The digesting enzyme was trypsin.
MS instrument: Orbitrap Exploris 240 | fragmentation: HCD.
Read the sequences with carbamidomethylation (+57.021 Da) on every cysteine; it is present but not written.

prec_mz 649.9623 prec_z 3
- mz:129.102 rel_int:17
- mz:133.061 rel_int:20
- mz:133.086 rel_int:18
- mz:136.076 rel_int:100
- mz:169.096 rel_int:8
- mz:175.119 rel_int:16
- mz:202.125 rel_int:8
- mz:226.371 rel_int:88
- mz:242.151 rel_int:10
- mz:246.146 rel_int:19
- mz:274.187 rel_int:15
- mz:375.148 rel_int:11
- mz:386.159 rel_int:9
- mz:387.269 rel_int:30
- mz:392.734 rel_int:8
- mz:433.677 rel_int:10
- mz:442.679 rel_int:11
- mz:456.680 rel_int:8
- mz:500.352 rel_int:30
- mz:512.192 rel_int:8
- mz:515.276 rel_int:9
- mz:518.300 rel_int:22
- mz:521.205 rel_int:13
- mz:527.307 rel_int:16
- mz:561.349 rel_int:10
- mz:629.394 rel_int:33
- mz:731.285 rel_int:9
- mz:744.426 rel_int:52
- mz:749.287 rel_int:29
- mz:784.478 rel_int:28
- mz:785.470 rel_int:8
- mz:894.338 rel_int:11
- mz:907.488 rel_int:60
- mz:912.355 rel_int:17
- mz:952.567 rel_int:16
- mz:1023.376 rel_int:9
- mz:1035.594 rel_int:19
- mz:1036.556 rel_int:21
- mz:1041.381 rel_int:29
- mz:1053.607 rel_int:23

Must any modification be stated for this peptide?
No, there is none to report.

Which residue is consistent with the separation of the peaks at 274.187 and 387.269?
Peak-to-peak difference 113.082; matches leucine or isoleucine (L/I), residue mass 113.084.

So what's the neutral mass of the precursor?
1946.865 Da, the result of (m/z minus 1.00728) times 3.

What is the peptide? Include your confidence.
EHHTDEYEYDELIVR (almost certain)

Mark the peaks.
136.08 immonium Y, 907.49 y7, 744.43 y6, 629.39 y5, 500.35 y4, 387.27 y3, 749.29 b6, 1041.38 b8, 912.36 b7, 175.12 y1, 274.19 y2, 521.21 b8(2+), 375.15 b6(2+), 894.34 b7-H2O, 731.29 b6-H2O, 1023.38 b8-H2O, 386.16 b3-H2O, 512.19 b8-H2O(2+), 456.68 b7(2+)

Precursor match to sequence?
Since the calculated m/z is 649.9622, the error works out to +0.2 ppm.

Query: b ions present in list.
b6, b7 and b8.

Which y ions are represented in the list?
y1, y2, y3, y4, y5, y6 and y7.

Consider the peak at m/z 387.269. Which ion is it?
Peak at m/z 387.269, assigned y3: the last 3 residues (IVR), charge 1+.